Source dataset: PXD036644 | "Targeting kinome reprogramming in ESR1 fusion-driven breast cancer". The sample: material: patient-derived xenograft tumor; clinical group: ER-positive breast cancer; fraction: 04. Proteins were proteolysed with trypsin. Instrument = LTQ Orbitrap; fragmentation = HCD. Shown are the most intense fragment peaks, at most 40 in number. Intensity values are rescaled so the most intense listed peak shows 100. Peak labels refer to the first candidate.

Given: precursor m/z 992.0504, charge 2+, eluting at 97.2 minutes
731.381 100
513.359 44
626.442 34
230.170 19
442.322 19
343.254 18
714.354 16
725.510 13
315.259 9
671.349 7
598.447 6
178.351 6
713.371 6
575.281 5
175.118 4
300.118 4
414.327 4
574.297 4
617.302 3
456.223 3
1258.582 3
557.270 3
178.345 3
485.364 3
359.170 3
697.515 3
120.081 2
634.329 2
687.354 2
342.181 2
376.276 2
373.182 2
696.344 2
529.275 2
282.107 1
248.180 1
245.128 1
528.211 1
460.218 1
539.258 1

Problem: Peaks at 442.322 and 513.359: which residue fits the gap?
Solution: Measured gap 71.037 versus residue mass 71.037: a match to alanine (A).

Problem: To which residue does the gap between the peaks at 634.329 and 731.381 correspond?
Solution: Gap of 97.052 observed, consistent with residue mass 97.053 for proline (P).

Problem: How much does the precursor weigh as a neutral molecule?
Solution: 1982.086 Da [(m/z − 1.00728) × 2].

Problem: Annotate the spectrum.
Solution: 175.118 y1, 634.329 y5, 731.381 y6, 1258.582 y11, 343.254 b1, 442.322 b2, 513.359 b3, 626.442 b4, 725.510 b5, 373.182 y3-NH3, 617.302 y5-NH3, 713.371 y6-H2O, 714.354 y6-NH3, 315.259 a1, 414.327 a2, 485.364 a3, 598.447 a4, 697.515 a5, 245.128 int(PF), 282.107 int(PSD-H2O), 300.118 int(PSD), 342.181 int(PPF), 359.170 int(PFN), 456.223 int(PPFN), 460.218 int(PFNT), 528.211 int(PMPSD), 557.270 int(PPFNT), 120.081 imm F, 230.170 whole tag

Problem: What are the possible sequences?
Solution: {"(tmt)-LVALVPMPSDPPFNTR": "99%"}